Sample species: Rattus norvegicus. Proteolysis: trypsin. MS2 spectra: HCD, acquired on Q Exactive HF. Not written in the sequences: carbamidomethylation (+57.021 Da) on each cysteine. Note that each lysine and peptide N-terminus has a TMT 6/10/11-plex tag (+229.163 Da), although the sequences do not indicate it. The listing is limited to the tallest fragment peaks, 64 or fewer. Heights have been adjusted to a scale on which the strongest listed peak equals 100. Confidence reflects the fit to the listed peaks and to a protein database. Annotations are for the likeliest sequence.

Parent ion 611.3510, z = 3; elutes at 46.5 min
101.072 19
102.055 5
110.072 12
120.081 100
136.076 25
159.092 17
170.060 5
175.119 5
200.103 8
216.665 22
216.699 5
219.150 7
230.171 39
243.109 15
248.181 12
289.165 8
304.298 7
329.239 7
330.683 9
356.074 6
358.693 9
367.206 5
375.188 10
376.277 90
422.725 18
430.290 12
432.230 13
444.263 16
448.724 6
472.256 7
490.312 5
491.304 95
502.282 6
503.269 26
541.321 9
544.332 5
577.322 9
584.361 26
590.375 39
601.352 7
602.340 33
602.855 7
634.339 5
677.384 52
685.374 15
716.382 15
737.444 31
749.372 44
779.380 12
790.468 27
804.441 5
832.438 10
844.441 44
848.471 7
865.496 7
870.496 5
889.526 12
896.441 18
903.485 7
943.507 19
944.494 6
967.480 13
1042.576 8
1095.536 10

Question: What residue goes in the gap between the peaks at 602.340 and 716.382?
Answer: Spacing 114.042 -> asparagine (N), residue mass 114.043.

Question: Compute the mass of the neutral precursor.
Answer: 1831.031 Da, found by subtracting 1.00728 from the m/z and multiplying the difference by 3.

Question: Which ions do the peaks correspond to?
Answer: imm Q (101.07) | imm W (159.09) | whole tag (230.17) | y3-NH3++ (330.68) | y1 (376.28) | b2 (432.23) | y2 (491.30) | b3 (503.27) | b4 (602.34) | y3 (677.38) | b5 (716.38) | y4 (790.47) | b6 (844.44) | b7 (943.51) | b8 (1042.58)

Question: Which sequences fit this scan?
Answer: SN[Deamidated]AVNQVVLWDK
How sure: 0.98

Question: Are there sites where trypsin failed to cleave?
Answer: Missed cleavages: none.